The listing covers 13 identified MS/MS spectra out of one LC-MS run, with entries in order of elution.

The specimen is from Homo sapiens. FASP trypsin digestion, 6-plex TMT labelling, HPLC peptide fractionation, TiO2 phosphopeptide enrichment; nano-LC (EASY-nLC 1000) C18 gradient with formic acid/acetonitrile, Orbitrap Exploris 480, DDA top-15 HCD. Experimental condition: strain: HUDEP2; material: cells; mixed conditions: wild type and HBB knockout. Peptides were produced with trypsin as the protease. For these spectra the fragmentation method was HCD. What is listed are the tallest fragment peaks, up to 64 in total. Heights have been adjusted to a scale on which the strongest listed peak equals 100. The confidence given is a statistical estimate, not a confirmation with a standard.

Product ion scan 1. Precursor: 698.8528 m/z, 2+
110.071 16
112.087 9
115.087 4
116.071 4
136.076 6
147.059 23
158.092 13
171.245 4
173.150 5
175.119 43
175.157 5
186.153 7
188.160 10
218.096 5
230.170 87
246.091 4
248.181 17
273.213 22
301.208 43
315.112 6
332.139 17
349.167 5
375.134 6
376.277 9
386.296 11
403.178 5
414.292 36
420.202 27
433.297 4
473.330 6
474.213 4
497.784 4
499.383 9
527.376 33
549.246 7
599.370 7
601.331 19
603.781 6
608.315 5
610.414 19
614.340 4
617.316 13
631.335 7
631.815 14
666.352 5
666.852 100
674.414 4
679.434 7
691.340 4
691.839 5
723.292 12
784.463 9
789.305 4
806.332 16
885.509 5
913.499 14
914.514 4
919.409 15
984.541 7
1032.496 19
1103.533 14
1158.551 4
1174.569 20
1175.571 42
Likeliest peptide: [+229.1629]-ALLM[+15.9949]C[+71.0371]EAC[+71.0371]R
Certainty: 90%
Precursor neutral mass: 1395.691 Da
Peaks accounted for: 112.09 imm R-NH3, 158.09 y1-NH3, 175.12 y1, 230.17 tag ion, 273.21 a1, 301.21 b1, 332.14 y2-NH3, 349.17 y2, 375.13 internal C[+71.0371]EA, 386.30 a2, 403.18 y3-NH3, 414.29 b2, 420.20 y3, 499.38 a3, 527.38 b3, 549.25 y4, 610.41 b4-CH4SO, 666.85 prec-CH4SO++, 674.41 b4, 723.29 y5, 784.46 b5-CH4SO, 806.33 y6-CH4SO, 913.50 b6-CH4SO, 919.41 y7-CH4SO, 984.54 b7-CH4SO, 1032.50 y8-CH4SO

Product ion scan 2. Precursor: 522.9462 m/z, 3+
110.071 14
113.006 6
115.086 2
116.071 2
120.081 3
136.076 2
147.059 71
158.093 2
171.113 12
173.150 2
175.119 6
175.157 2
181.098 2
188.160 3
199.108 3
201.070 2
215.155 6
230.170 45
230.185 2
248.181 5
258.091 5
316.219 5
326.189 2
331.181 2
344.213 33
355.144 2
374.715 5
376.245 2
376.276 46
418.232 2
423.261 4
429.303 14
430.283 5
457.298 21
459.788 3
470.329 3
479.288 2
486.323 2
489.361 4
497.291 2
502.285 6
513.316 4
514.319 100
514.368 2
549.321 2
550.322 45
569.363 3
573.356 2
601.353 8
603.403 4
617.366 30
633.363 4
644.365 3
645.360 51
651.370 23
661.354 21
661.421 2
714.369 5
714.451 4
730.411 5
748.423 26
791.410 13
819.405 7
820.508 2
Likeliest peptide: [+229.1629]-NIGMC[+71.0371]PTC[+71.0371]K[+229.1629]
Certainty: 90%
Precursor neutral mass: 1565.817 Da
Peaks accounted for: 171.11 internal IG, 181.10 internal PT-H2O, 199.11 internal PT, 230.17 tag ion, 316.22 a1, 326.19 y3++, 344.21 b1, 374.72 y4++, 376.28 y1, 429.30 a2, 457.30 b2, 486.32 a3, 497.29 b3-NH3, 514.32 b3, 550.32 y2, 617.37 a4, 633.36 y3-H2O, 645.36 b4, 651.37 y3, 730.41 y4-H2O, 748.42 y4, 791.41 a5, 819.41 b5

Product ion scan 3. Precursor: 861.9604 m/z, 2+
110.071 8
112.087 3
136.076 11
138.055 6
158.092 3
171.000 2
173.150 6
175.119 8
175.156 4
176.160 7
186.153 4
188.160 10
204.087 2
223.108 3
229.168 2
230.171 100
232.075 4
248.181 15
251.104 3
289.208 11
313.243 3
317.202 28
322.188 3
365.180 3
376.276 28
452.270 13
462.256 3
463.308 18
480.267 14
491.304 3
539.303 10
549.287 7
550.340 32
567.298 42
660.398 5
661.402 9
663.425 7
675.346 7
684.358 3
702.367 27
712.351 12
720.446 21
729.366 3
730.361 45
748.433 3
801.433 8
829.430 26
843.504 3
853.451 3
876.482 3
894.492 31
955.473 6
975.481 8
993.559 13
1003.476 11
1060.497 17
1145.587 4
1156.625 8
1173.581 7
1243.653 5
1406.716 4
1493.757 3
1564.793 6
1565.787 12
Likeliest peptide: [+229.1629]-SYSYVC[+71.0371]GISSK[+229.1629]
Certainty: 90%
Precursor neutral mass: 1721.906 Da
Peaks accounted for: 136.08 imm Y, 223.11 internal YS-CO, 230.17 tag ion, 232.08 internal C[+71.0371]G, 251.10 internal YS, 289.21 a1, 317.20 b1, 376.28 y1, 452.27 a2, 462.26 b2-H2O, 463.31 y2, 480.27 b2, 539.30 a3, 549.29 b3-H2O, 550.34 y3, 567.30 b3, 663.43 y4, 702.37 a4, 712.35 b4-H2O, 720.45 y5, 730.36 b4, 801.43 a5, 829.43 b5, 853.45 prec-NH3++, 876.48 y6-H2O, 894.49 y6, 975.48 a6, 993.56 y7, 1003.48 b6, 1060.50 b7, 1145.59 a8, 1156.63 y8, 1173.58 b8, 1243.65 y9, 1406.72 y10

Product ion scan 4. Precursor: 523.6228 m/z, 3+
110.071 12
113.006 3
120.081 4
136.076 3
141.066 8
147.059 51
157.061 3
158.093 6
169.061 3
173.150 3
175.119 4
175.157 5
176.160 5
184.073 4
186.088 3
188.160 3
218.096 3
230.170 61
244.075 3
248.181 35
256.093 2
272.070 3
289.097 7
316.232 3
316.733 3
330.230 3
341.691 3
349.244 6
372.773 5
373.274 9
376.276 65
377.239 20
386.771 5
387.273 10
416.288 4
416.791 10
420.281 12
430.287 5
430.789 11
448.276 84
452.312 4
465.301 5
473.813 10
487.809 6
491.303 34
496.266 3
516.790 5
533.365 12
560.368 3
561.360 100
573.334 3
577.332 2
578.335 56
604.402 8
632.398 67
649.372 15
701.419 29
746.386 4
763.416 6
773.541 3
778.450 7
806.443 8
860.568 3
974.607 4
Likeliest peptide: [+229.1629]-FALAC[+71.0371]NASDK[+229.1629]
Certainty: 90%
Precursor neutral mass: 1567.847 Da
Peaks accounted for: 120.08 imm F, 158.09 internal NA-CO, 186.09 internal NA, 230.17 tag ion, 289.10 internal C[+71.0371]N, 349.24 a1, 376.28 y1, 377.24 b1, 420.28 a2, 448.28 b2, 491.30 y2, 533.37 a3, 561.36 b3, 578.34 y3, 604.40 a4, 632.40 b4, 649.37 y4, 746.39 y5-NH3, 763.42 y5, 778.45 a5, 806.44 b5

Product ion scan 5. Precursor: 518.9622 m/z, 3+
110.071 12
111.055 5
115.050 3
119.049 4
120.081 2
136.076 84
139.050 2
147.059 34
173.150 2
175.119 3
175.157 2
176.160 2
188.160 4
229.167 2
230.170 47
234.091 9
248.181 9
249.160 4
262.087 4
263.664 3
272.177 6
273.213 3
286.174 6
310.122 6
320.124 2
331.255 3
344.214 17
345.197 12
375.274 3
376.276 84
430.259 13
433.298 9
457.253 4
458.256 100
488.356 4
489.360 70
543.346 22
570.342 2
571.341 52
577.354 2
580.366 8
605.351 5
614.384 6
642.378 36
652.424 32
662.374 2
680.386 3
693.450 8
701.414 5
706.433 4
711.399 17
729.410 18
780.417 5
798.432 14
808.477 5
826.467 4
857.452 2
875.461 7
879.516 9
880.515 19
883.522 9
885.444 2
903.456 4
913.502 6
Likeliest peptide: [+229.1629]-NNLASC[+71.0371]YLK[+229.1629]
Certainty: 90%
Precursor neutral mass: 1553.865 Da
Peaks accounted for: 136.08 imm Y, 230.17 tag ion, 234.09 internal SC[+71.0371]-CO, 262.09 internal SC[+71.0371], 344.21 b1, 376.28 y1, 430.26 a2, 457.25 y5++, 458.26 b2, 489.36 y2, 543.35 a3, 571.34 b3, 614.38 a4, 642.38 b4, 652.42 y3, 701.41 a5, 711.40 b5-H2O, 729.41 b5, 826.47 y4, 875.46 a6, 885.44 b6-H2O, 903.46 b6, 913.50 y5

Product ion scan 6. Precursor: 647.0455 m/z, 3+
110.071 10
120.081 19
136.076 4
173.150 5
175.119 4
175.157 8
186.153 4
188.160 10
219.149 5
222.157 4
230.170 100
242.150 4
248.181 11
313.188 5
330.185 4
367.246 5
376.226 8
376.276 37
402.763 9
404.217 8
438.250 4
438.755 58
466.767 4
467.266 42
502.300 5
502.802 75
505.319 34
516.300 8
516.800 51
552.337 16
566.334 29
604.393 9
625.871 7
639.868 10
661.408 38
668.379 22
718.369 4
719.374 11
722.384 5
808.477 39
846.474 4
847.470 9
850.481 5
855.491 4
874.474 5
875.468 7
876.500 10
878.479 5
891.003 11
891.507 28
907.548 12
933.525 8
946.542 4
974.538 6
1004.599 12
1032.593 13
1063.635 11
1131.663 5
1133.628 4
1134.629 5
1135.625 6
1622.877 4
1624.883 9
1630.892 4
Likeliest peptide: [+229.1629]-C[+71.0371]K[+229.1629]DGVVFGVEK[+229.1629]
Certainty: 90%
Precursor neutral mass: 1938.115 Da
Peaks accounted for: 120.08 imm F, 230.17 tag ion, 376.23 a1, 376.28 y1, 404.22 b1, 438.76 b3++, 467.27 b4++, 505.32 y2, 516.80 b5++, 566.33 b6++, 604.39 y3, 639.87 b7++, 661.41 y4, 668.38 b8++, 808.48 y5, 876.50 b3, 907.55 y6, 933.53 b4, 1004.60 a5, 1032.59 b5, 1063.64 y8, 1131.66 b6

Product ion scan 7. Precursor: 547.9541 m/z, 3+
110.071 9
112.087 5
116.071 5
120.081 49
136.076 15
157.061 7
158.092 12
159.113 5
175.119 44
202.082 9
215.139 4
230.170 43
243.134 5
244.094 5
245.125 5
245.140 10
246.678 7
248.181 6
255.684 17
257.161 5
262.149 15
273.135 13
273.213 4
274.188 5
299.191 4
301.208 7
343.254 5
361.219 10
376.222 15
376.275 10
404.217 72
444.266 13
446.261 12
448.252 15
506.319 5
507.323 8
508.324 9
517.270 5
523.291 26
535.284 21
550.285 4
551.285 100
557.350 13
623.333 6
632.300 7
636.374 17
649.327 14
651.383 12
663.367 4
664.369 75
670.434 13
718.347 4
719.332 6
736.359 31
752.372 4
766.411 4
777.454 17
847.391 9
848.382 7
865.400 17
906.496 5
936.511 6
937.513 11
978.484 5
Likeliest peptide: [+229.1629]-C[+71.0371]FLLESNSSSVR
Certainty: 90%
Precursor neutral mass: 1640.840 Da
Peaks accounted for: 112.09 imm R-NH3, 120.08 imm F, 158.09 y1-NH3, 175.12 y1, 202.08 internal SN, 215.14 internal LE-CO, 230.17 tag ion, 243.13 internal LE, 257.16 y2-NH3, 274.19 y2, 361.22 y3, 376.22 a1, 404.22 b1, 448.25 y4, 517.27 y5-H2O, 523.29 a2, 535.28 y5, 551.29 b2, 632.30 y6-NH3, 636.37 a3, 649.33 y6, 664.37 b3, 718.35 y7-H2O, 719.33 y7-NH3, 736.36 y7, 777.45 b4, 847.39 y8-H2O, 848.38 y8-NH3, 865.40 y8, 906.50 b5, 978.48 y9

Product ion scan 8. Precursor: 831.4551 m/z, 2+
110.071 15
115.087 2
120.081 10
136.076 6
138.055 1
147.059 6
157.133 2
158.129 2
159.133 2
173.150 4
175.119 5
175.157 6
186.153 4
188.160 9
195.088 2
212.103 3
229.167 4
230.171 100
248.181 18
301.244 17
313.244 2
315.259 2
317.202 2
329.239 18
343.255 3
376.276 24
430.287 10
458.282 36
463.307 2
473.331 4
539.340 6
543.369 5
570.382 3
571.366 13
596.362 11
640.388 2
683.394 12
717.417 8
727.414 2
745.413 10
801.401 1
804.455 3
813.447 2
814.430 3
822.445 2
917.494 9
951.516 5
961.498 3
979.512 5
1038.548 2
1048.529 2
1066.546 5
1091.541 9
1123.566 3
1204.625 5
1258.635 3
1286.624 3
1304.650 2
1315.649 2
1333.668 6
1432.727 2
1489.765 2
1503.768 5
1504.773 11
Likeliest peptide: [+229.1629]-VELC[+71.0371]SFSGYK[+229.1629]
Certainty: 90%
Precursor neutral mass: 1660.896 Da
Peaks accounted for: 120.08 imm F, 136.08 imm Y, 230.17 tag ion, 301.24 a1, 329.24 b1, 376.28 y1, 430.29 a2, 458.28 b2, 539.34 y2, 543.37 a3, 571.37 b3, 596.36 y3, 683.39 y4, 717.42 a4, 745.41 b4, 814.43 b5-H2O, 822.45 prec-H2O++, 917.49 y6, 951.52 a6, 961.50 b6-H2O, 979.51 b6, 1038.55 a7, 1048.53 b7-H2O, 1066.55 b7, 1091.54 y7, 1123.57 b8, 1204.63 y8, 1258.64 a9, 1286.62 b9, 1315.65 y9-H2O, 1333.67 y9

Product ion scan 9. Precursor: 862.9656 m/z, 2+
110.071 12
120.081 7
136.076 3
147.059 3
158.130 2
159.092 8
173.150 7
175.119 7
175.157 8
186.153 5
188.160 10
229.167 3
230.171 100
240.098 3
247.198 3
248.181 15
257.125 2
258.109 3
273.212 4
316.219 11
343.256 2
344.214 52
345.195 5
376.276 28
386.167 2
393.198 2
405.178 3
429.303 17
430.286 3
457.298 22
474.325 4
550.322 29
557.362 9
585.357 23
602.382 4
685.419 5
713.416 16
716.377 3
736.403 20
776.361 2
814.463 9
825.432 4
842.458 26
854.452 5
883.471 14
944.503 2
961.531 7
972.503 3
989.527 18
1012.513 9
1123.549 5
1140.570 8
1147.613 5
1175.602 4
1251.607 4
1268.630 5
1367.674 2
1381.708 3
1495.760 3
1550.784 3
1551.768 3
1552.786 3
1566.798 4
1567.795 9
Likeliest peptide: [+229.1629]-NLQQEFWC[+71.0371]K[+229.1629]
Certainty: 90%
Precursor neutral mass: 1723.917 Da
Peaks accounted for: 120.08 imm F, 159.09 imm W, 230.17 tag ion, 240.10 internal QE-H2O, 257.13 internal QQ, 258.11 internal QE, 316.22 a1, 344.21 b1, 376.28 y1, 386.17 internal QQE, 405.18 internal QEF, 429.30 a2, 457.30 b2, 550.32 y2, 557.36 a3, 585.36 b3, 685.42 a4, 713.42 b4, 736.40 y3, 814.46 a5, 825.43 b5-NH3, 842.46 b5, 854.45 prec-NH3++, 883.47 y4, 961.53 a6, 972.50 b6-NH3, 989.53 b6, 1012.51 y5, 1123.55 y6-NH3, 1140.57 y6, 1147.61 a7, 1175.60 b7, 1251.61 y7-NH3, 1268.63 y7, 1381.71 y8

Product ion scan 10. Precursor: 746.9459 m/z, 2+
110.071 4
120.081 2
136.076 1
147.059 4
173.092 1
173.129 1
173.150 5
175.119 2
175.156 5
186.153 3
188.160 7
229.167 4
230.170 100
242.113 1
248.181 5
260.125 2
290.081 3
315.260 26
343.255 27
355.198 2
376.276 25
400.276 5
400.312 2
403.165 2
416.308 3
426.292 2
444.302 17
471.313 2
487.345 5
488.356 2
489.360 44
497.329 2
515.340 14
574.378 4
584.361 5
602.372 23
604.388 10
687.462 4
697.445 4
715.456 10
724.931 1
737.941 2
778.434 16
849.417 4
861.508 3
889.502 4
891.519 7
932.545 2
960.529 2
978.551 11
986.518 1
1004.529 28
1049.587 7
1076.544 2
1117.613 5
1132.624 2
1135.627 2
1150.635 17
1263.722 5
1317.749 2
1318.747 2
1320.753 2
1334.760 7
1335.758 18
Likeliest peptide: [+229.1629]-ITASLC[+71.0371]DLK[+229.1629]
Certainty: 90%
Precursor neutral mass: 1491.877 Da
Peaks accounted for: 173.09 internal TA, 230.17 tag ion, 242.11 internal TAS-H2O, 260.13 internal TAS, 290.08 internal C[+71.0371]D, 315.26 a1, 343.26 b1, 376.28 y1, 403.17 internal LC[+71.0371]D, 416.31 a2, 426.29 b2-H2O, 444.30 b2, 487.35 a3, 489.36 y2, 497.33 b3-H2O, 515.34 b3, 574.38 a4, 584.36 b4-H2O, 602.37 b4, 604.39 y3, 687.46 a5, 697.45 b5-H2O, 715.46 b5, 737.94 prec-H2O++, 778.43 y4, 861.51 a6, 889.50 b6, 891.52 y5, 978.55 y6, 986.52 b7-H2O, 1004.53 b7, 1049.59 y7, 1117.61 b8, 1132.62 y8-H2O, 1150.64 y8

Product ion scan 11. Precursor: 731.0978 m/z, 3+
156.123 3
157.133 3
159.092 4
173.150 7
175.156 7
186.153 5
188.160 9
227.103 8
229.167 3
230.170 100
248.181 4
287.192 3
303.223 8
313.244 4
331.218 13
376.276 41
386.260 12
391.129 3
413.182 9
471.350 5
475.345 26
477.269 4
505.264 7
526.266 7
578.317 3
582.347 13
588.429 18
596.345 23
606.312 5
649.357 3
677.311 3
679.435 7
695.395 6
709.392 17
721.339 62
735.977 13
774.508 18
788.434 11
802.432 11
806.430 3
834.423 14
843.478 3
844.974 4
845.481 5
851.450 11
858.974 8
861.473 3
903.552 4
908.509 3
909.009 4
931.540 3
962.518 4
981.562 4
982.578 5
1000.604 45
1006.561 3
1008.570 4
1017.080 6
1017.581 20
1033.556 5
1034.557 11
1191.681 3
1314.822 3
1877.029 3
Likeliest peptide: [+229.1629]-TC[+71.0371]TDIK[+229.1629]PEWLVK[+229.1629]
Certainty: 90%
Precursor neutral mass: 2190.272 Da
Peaks accounted for: 159.09 imm W, 227.10 internal PE, 230.17 tag ion, 303.22 a1, 331.22 b1, 376.28 y1, 391.13 internal C[+71.0371]TD, 413.18 internal PEW, 471.35 internal IK[+229.1629], 475.35 y2, 477.27 a2, 505.26 b2, 526.27 internal PEWL, 578.32 a3, 588.43 y3, 596.35 b6++, 606.31 b3, 679.44 y7++, 709.39 b8++, 721.34 b4, 735.98 y8++, 774.51 y4, 802.43 b9++, 806.43 a5, 834.42 b5, 858.97 b10++, 903.55 y5, 908.51 b11++, 909.01 b11++ iso1, 1000.60 y6, 1191.68 b6

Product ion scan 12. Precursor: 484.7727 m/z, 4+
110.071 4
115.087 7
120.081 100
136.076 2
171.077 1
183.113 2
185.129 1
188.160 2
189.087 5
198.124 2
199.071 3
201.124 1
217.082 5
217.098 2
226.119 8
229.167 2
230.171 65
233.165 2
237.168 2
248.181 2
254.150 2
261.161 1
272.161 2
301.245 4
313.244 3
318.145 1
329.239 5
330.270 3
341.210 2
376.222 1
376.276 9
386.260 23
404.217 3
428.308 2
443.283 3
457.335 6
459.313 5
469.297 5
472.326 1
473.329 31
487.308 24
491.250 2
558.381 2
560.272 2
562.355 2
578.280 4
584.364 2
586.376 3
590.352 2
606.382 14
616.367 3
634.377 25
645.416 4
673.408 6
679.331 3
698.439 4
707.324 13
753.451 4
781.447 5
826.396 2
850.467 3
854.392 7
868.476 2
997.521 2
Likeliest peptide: [+229.1629]-C[+71.0371]SSEFLASLPQPK[+229.1629]
Certainty: 90%
Precursor neutral mass: 1935.062 Da
Peaks accounted for: 120.08 imm F, 183.11 internal SL-H2O, 185.13 internal LA, 189.09 internal SE-CO, 198.12 internal PQ-CO, 199.07 internal SE-H2O, 201.12 internal SL, 217.08 internal SE, 226.12 internal PQ, 230.17 tag ion, 233.17 internal FL-CO, 237.17 y2++, 254.15 internal LAS-H2O, 261.16 internal FL, 272.16 internal LAS, 341.21 y4-NH3++, 376.22 a1, 376.28 y1, 404.22 b1, 473.33 y2, 491.25 b2, 560.27 b3-H2O, 578.28 b3, 584.36 y3-NH3, 679.33 a4, 698.44 y4, 707.32 b4, 826.40 a5, 854.39 b5

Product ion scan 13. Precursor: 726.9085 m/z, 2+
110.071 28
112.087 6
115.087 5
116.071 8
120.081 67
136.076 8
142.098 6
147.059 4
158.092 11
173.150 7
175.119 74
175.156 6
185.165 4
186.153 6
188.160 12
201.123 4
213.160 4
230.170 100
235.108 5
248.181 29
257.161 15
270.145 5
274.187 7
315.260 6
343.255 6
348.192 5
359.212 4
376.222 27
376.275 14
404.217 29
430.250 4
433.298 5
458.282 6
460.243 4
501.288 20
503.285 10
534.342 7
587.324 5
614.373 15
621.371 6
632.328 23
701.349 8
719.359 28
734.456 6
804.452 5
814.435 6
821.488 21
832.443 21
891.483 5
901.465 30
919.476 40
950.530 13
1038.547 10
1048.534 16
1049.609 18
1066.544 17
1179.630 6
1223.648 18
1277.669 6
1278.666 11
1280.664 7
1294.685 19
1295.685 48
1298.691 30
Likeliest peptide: [+229.1629]-C[+71.0371]VESLSFIVR
Certainty: 90%
Precursor neutral mass: 1451.802 Da
Peaks accounted for: 112.09 imm R-NH3, 120.08 imm F, 158.09 y1-NH3, 175.12 y1, 185.17 internal IV-CO, 201.12 internal SL, 213.16 internal IV, 230.17 tag ion, 235.11 internal SF, 257.16 y2-NH3, 274.19 y2, 348.19 internal LSF, 376.22 a1, 404.22 b1, 503.29 b2, 534.34 y4, 621.37 y5, 632.33 b3, 701.35 b4-H2O, 719.36 b4, 734.46 y6, 804.45 a5, 814.44 b5-H2O, 821.49 y7, 832.44 b5, 891.48 a6, 901.47 b6-H2O, 919.48 b6, 950.53 y8, 1038.55 a7, 1048.53 b7-H2O, 1049.61 y9, 1066.54 b7, 1179.63 b8